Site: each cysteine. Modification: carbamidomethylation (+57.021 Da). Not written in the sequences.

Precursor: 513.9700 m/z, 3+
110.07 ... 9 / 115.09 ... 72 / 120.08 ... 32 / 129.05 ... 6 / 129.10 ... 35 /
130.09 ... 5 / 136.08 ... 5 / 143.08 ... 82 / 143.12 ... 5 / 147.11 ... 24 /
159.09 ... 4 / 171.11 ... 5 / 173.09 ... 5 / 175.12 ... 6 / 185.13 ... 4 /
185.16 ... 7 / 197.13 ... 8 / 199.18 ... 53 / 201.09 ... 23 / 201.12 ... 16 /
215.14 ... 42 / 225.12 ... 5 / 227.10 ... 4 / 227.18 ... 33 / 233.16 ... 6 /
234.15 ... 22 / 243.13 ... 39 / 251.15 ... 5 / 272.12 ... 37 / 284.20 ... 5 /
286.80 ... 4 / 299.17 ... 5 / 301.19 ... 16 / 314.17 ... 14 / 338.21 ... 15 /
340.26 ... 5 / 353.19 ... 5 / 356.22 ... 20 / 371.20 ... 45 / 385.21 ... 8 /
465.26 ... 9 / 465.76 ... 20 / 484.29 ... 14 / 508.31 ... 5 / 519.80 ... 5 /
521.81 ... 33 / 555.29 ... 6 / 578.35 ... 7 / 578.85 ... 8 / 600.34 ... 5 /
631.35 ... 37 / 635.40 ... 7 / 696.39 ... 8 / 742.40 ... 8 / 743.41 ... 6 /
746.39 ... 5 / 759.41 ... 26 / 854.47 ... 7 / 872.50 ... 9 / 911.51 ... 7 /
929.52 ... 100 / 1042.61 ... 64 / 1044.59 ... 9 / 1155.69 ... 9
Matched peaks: {"147.11": "y1 +K", "234.15": "y2 +S", "371.20": "y3 +H", "484.29": "y4 +L", "631.35": "y5 +F", "759.41": "y6 +Q", "872.50": "y7 +L", "929.52": "y8 +G", "465.26": "y8^2", "1042.61": "y9 +L", "521.81": "y9^2", "1155.69": "y10 +I", "578.35": "y10^2", "143.08": "b2 +AA", "272.12": "b3 +E", "385.21": "b4 +I", "129.10": "y1-H2O", "130.09": "y1-NH3", "353.19": "y3-H2O", "742.40": "y6-NH3", "911.51": "y8-H2O", "115.09": "a2", "143.12": "internal-LG-CO", "171.11": "internal-LG", "173.09": "internal-AE-CO", "199.18": "internal-II-CO", "201.09": "internal-AE", "215.14": "internal-EI-CO", "225.12": "internal-EI-H2O", "227.18": "internal-II", "243.13": "internal-EI", "251.15": "internal-LH", "284.20": "internal-ILG", "314.17": "internal-AEI", "338.21": "internal-EII-H2O", "356.22": "internal-EII", "110.07": "imm H", "120.08": "imm F", "578.85": "y10^2 M+1"}
Proposed peptide: AAEIILGLQFLHSK (90%)
Precursor error: +4.0 ppm
Backbone bonds with an ion: 12 of 13
Protein: Protein kinase C theta type (PRKCQ, Q04759)
Location: 485-498
Species: Homo sapiens
Neutral mass: 1538.888 Da

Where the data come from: The sample was sourced from Homo sapiens. The spectra were recorded with HCD fragmentation.